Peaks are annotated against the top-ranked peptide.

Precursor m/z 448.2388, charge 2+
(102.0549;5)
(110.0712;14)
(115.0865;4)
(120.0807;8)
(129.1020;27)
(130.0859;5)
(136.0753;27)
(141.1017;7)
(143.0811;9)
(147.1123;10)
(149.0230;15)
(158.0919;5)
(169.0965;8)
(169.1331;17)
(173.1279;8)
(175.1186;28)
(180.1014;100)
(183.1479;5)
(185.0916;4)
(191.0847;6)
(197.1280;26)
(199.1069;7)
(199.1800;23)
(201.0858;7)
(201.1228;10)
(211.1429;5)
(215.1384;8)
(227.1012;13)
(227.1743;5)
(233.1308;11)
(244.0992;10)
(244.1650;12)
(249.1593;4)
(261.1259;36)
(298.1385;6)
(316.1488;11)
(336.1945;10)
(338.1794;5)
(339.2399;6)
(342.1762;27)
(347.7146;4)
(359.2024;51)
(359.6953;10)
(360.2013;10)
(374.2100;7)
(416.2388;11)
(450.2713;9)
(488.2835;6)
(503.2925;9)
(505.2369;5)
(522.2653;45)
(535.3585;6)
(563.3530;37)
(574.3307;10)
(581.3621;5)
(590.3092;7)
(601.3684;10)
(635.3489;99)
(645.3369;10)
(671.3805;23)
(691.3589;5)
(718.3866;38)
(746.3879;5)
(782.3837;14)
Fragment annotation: 175.1186 is y1, 359.2024 is y3, 522.2653 is y4, 635.3489 is y5, 782.3837 is y6, 261.1259 is b2, 374.2100 is b3, 158.0919 is y1-NH3, 342.1762 is y3-NH3, 505.2369 is y4-NH3, 718.3866 is y6-CH4SO, 197.1280 is b2-CH4SO, 233.1308 is a2, 416.2388 is parent-CH4SO 2+, 136.0753 is Imm-Y
Rank 1: IM[+15.9949]LYPSR
Est. probability: 99%
Not ruled out: n/a
Mods: oxidation on M2
Monoisotopic mass: 894.4633 Da
Precursor neutral mass: 894.463 Da
Stretches of unproven order: P5-S6

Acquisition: The sample is from Drosophila melanogaster. The peptides come from proteins digested with trypsin. Instrument: Q Exactive (fragmentation by HCD).